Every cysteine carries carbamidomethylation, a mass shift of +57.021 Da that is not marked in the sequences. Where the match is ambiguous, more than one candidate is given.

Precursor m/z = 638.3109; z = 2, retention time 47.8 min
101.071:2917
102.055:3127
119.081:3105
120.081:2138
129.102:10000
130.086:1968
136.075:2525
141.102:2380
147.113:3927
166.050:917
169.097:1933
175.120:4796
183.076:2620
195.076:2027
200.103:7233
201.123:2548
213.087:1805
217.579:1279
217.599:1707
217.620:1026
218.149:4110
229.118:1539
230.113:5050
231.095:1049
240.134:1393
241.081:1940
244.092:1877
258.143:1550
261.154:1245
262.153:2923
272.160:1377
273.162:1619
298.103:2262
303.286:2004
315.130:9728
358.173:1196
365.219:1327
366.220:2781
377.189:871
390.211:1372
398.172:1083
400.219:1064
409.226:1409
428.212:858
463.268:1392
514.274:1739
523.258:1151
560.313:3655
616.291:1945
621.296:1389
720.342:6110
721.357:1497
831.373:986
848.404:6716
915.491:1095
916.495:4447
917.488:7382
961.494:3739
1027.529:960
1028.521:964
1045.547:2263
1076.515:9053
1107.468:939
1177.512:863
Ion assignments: 175.12 y1+ +R, 262.15 y2+ +S, 390.21 y3+ +Q, 560.31 y5+ +GL, 720.34 y6+ +C, 848.40 y7+ +Q, 961.49 y8+ +I, 1076.52 y9+ +D, 200.10 b2+ +AQ, 315.13 b3+ +D, 428.21 b4+ +I, 831.37 y7-NH3+, 183.08 b2-NH3+, 298.10 b3-NH3+, 400.22 a4+, 101.07 Q immonium
Matches:
- AQDIQCGLQSR	0.99
Modifications: only the fixed ones
Molecular formula: C50H86N18O19S
Calculated mass: 1274.6037 Da
Precursor error: +2.8 ppm
Explained intensity: 39%
Protein: NudC domain-containing protein 2 (NUDCD2, Q8WVJ2)

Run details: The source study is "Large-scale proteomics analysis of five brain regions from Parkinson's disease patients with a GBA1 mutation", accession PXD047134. The biological source of the sample is Homo sapiens. The sample: material: brain tissue; clinical group: control. The protease used was trypsin. Precursors were fragmented using HCD; instrument: Q Exactive HF.